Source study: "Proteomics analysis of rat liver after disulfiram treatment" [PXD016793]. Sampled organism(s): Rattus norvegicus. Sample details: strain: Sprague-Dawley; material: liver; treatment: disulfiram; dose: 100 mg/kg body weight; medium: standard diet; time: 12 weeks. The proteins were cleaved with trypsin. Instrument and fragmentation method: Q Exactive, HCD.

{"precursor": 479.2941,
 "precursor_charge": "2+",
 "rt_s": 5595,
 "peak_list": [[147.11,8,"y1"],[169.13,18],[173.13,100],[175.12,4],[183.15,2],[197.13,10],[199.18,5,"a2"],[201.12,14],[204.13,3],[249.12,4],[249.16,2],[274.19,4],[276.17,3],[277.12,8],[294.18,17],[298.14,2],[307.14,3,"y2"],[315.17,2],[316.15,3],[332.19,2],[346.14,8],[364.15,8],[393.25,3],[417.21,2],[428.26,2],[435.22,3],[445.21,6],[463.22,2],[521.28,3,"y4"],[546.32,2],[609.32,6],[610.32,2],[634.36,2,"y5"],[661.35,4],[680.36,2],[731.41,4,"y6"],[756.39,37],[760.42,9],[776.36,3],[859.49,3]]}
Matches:
* ILPLTIC[Carbamidomethyl]K 90%
Chemical formula: C44H80N10O11S
Calculated monoisotopic mass: 956.5729 Da
Mass error: +0.8 ppm
Share of listed intensity explained: 8%
Cleavages seen: 5 of 7
Source protein: Complement component C7 (C7, A0ABK0M8W6)
Residues: 718-725
Neutral mass: 956.574 Da
Order not shown by the fragments: T5-I6